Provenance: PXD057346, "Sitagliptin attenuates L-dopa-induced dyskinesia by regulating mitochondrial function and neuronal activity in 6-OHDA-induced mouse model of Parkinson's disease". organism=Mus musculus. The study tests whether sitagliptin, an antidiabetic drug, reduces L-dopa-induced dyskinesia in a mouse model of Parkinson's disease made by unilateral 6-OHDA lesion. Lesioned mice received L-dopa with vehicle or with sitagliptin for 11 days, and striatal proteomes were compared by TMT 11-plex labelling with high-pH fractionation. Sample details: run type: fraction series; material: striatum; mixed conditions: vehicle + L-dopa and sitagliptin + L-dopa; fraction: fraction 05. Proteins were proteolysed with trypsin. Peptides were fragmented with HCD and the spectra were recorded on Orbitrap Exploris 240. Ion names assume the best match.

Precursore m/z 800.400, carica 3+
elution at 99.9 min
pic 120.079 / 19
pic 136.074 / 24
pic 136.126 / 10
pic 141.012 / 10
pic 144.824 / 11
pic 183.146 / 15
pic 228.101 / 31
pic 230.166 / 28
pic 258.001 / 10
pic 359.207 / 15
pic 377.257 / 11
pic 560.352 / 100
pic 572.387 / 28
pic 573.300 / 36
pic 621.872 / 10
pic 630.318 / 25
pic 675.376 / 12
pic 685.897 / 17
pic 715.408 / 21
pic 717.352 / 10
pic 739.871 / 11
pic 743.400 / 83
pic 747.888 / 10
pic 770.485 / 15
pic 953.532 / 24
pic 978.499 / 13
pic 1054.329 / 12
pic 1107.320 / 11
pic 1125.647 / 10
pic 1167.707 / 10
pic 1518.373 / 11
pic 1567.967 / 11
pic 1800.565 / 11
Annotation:
- 120.079: Imm-F
- 136.074: Imm-Y
- 230.166: whole tag
- 359.207: b1
- 560.352: y3
- 573.300: b3
- 630.318: b4
- 675.376: y4
- 715.408: a5
- 743.400: b5
- 953.532: b7
Peptide matches:
- [TMT6plex]-EVN[Deamidated]GLPIMESNYFDPSK[TMT6plex] | probable
PTMs: a TMT 6/10/11-plex tag on the N-terminus, deamidation on N3 and a TMT 6/10/11-plex tag on K17; Molecular formula: C102[13C]8H169N21[15N]2O34S; Calculated mass: 2398.2132 Da; Matched intensity: 57%; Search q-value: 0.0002; Protein match: NADH dehydrogenase [ubiquinone] 1 beta subcomplex subunit 11, mitochondrial (Ndufb11, O09111); Species: Mus musculus; Observed mass: 2398.178 Da; Order not fixed by the main ion series: V2-N3, P6-I7, M8-F13, P15-K17